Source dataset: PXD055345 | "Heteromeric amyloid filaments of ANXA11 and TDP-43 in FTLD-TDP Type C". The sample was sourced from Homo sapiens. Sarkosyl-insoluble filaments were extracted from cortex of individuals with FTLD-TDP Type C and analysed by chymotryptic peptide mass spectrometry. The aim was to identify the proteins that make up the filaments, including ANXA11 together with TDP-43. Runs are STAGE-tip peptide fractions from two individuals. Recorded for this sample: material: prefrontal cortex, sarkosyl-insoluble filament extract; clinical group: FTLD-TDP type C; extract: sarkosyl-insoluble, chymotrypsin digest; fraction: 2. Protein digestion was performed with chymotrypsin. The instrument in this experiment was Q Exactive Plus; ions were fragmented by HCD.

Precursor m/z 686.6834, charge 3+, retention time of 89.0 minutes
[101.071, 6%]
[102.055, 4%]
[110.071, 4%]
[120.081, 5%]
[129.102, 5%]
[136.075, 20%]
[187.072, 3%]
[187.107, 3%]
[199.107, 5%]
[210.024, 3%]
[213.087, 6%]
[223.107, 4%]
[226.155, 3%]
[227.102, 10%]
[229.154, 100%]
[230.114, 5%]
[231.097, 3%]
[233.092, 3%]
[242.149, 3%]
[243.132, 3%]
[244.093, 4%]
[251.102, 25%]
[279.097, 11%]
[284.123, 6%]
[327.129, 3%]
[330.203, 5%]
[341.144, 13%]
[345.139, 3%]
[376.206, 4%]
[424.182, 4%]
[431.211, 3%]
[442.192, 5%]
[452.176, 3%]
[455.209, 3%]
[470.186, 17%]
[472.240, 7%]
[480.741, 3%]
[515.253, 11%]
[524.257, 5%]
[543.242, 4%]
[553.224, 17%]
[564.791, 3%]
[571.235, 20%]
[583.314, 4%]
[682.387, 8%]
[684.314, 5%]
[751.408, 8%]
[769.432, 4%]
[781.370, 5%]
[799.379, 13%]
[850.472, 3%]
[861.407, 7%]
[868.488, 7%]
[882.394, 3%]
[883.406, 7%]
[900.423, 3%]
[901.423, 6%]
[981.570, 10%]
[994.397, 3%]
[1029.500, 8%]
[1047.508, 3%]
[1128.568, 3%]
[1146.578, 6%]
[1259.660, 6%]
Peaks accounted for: 229.154 = y2; 330.203 = y3; 799.379 = y8; 279.097 = b2; 861.407 = b7; 431.211 = b7^2+; 480.741 = b8^2+; 1047.508 = b9; 524.257 = b9^2+; 1146.578 = b10; 1259.660 = b11; 684.314 = y7-18; 781.370 = y8-18; 1029.500 = b9-18; 515.253 = b9-18^2+; 1128.568 = b10-18; 564.791 = b10-18^2+; 251.102 = a2; 187.072 = int EG; 187.107 = int VS; 199.107 = int TP; 213.087 = int ET-18; 226.155 = int PK; 227.102 = int PE; 230.114 = int QT; 231.097 = int ET; 244.093 = int EGG; 284.123 = int PEG; 341.144 = int PEGG; 345.139 = int GGET; 470.186 = int PEGGE; 571.235 = int PEGGET; 682.387 = int PKQTQV; 101.071 = imm(Q); 102.055 = imm(E); 136.075 = imm(Y)
Rank 1: DYPKQTQVSVLPEGGETPL
Probability: 0.90
PTMs: none; Elemental formula: C91H144N22O32; Monoisotopic mass: 2057.0317 Da; Precursor error: -1.6 ppm; Intensity explained: 73%; Bond coverage: 8 of 18; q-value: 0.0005; Observed mass: 2057.028 Da; Residues whose order the peaks leave open: D1-Y2, P3-Q7, P12-E16, P18-L19